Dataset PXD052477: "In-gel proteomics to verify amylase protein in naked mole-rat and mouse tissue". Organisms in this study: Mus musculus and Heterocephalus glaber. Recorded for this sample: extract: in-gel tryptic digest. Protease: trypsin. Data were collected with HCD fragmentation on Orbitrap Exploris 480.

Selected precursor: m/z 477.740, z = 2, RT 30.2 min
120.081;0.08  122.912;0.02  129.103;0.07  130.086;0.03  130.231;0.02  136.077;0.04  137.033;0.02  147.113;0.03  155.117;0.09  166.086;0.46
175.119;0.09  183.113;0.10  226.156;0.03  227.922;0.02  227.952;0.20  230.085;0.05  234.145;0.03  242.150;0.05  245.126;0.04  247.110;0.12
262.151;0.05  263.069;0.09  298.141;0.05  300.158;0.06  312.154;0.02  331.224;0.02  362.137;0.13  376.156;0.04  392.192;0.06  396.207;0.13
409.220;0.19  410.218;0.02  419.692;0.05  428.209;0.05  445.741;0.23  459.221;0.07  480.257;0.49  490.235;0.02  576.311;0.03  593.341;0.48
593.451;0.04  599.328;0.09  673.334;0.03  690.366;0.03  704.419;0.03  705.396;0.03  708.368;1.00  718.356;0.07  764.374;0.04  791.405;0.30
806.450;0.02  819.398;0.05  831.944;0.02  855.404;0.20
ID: VM[Oxidation]DLAFSR
Estimated confidence: 0.99
Chemical formula: C41H67N11O13S | Bond coverage: 7 of 7 | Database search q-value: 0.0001 | Protein match: Cholesterol 24-hydroxylase (Cyp46a1, Q9WVK8) | Organism: Mus musculus | Order not shown by the fragments: none
Matched peaks:
mz,ion
175.119,y1
262.151,y2
409.220,y3
480.257,y4
593.341,y5
708.368,y6
855.404,y7
428.209,y7(2+)
247.110,b2
362.137,b3
245.126,y2-17
392.192,y3-17
576.311,y5-17
791.405,y7-64
396.207,y7-64(2+)
419.692,y7-17(2+)
183.113,b2-64
298.141,b3-64
445.741,p-64(2+)
263.069,internal M[Oxidation]D
300.158,internal DLA
376.156,internal M[Oxidation]DL
120.081,imm(F)